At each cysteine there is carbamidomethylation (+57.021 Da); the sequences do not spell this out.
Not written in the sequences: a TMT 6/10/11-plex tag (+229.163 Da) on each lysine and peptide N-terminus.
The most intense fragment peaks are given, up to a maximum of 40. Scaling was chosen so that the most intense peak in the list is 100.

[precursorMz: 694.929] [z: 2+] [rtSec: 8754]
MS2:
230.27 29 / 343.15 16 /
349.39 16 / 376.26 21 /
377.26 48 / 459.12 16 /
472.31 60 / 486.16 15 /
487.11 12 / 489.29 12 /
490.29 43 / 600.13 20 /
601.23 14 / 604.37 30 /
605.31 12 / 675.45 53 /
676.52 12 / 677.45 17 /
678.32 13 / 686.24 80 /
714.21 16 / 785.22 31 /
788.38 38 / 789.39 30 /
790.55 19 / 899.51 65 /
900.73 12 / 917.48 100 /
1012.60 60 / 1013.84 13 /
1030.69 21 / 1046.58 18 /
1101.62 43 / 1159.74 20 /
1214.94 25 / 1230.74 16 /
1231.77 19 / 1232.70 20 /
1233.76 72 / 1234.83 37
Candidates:
#1 FLNALELAIR | firm, 99%
Formula: C62[13C]4H110N15[15N]O16
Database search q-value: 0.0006
From protein: Cytoplasmic dynein 2 heavy chain 1 (PAPYR_7166, A0ABQ8UF30)
Protein positions: 86-95
Species: Paratrimastix pyriformis
Stretches of unproven order: I9-R10
Identified fragments:
m/z 917.48: b6
m/z 686.24: precursor-H2O++
m/z 899.51: y8
m/z 472.31: y4
m/z 1012.60: y9
m/z 675.45: b4
m/z 377.26: b1
m/z 1101.62: b8
m/z 490.29: b2
m/z 788.38: b5
m/z 604.37: b3
m/z 1030.69: b7
m/z 605.31: b3 13C
m/z 676.52: b4 13C

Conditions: The sample originates from Paratrimastix pyriformis. Experimental condition: material: cells; tmt channels: differential centrifugation subcellular fractions (LOPIT). The digestion used trypsin. Acquisition: CID on Orbitrap Fusion. Fragment tolerance: 0.5 m/z.